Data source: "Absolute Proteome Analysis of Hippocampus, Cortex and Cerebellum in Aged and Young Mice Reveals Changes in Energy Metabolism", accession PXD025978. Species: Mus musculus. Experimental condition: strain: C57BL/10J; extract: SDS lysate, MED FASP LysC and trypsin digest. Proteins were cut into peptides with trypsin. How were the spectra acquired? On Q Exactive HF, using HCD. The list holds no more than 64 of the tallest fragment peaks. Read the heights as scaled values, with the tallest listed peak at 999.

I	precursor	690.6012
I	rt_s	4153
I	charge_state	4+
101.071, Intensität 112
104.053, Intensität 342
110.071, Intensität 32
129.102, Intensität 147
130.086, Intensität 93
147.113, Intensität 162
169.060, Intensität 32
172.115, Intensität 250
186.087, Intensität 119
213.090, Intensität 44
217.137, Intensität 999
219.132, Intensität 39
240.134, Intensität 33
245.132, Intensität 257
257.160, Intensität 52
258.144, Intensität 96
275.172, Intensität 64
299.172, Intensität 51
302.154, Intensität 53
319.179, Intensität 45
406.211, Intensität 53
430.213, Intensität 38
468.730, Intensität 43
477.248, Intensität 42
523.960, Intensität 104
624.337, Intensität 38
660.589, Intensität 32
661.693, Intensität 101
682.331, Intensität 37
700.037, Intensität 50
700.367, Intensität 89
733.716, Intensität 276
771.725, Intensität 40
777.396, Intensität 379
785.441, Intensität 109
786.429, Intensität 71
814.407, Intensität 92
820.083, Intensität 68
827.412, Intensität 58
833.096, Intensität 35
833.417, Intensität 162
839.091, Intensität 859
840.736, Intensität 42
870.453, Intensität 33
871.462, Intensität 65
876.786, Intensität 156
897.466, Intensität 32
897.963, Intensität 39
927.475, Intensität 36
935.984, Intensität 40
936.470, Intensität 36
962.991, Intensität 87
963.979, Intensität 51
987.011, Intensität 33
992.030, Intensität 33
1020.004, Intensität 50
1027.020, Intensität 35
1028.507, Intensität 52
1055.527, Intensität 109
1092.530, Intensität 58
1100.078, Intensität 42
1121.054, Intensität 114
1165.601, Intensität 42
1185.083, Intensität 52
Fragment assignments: 147.113 -> y1 | 275.172 -> y2 | 406.211 -> y3 | 477.248 -> y4 | 785.441 -> y15^2+ | 523.960 -> y15^3+ | 992.030 -> y19^2+ | 661.693 -> y19^3+ | 700.037 -> y20^3+ | 1100.078 -> y21^2+ | 733.716 -> y21^3+ | 1165.601 -> y22^2+ | 777.396 -> y22^3+ | 820.083 -> y23^3+ | 839.091 -> y24^3+ | 876.786 -> y25^3+ | 245.132 -> b2 | 302.154 -> b3 | 430.213 -> b4 | 936.470 -> b17^2+ | 1092.530 -> b21^2+ | 129.102 -> y1-H2O | 130.086 -> y1-NH3 | 257.160 -> y2-H2O | 258.144 -> y2-NH3 | 814.407 -> y8-NH3 | 870.453 -> y9-H2O | 1055.527 -> y11-H2O | 927.475 -> b17-H2O^2+ | 217.137 -> a2 | 186.087 -> GQ internal | 299.172 -> LGQ internal | 101.071 -> imm Q | 104.053 -> imm M | 700.367 -> y20^3+ isotope
Best hit: MLGQMTDQVADLRARGQGASPVAMQK (confidence 99%)
Error: +2.9 ppm | Share of listed intensity explained: 76% | Protein: Vinculin (Vcl, Q64727) | Measured neutral mass: 2758.376 Da